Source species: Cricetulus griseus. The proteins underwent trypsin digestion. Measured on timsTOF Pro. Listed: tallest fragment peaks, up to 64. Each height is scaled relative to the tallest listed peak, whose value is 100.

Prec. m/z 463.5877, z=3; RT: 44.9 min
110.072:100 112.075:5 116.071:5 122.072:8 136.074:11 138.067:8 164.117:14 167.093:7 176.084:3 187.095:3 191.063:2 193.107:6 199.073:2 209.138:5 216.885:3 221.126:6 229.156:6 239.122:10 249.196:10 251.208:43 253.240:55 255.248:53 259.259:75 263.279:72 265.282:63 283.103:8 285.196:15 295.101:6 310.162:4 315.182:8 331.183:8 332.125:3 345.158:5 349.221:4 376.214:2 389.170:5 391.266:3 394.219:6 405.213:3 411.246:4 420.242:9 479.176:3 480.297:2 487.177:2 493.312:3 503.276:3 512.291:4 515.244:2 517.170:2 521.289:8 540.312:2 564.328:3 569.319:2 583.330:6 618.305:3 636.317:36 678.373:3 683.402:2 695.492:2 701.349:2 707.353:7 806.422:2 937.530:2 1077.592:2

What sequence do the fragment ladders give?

The precursor m/z of 463.5877 at charge 3+ translates to a neutral mass of 1387.741 Da.

y ions in order from the C-terminus, measured from water plus a proton (19.018):
y(n) 411.246: +392.228 = a gap, left open
y(n) 512.291: +101.045 = T
y(n) 583.330: +71.039 = A
Step from the last y ion to MH+: 805.42 = a gap, left open

The b ladder begins at 1.007 (a proton) and is read from the N-terminus:
b1 420.242: +419.235 = D with the terminal +304.21
b2 521.289: +101.047 = T
b3 636.317: +115.028 = D
b4 707.353: +71.036 = A
b5 806.422: +99.069 = V

What the steps support is (tmtpro)-DTDAVAT[392.228 Da]; they leave the rest open.

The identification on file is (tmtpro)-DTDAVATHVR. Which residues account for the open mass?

HVR weighs 392.228, for the gap of 392.228.
The peptide's calculated mass is 1387.738 Da.

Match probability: 0.99
Explained peaks: 110.07 H immonium; 394.22 y3-NH3; 411.25 y3; 420.24 b1; 503.28 b2-H2O; 512.29 y4; 521.29 b2; 583.33 y5; 618.31 b3-H2O; 636.32 b3; 707.35 b4; 806.42 b5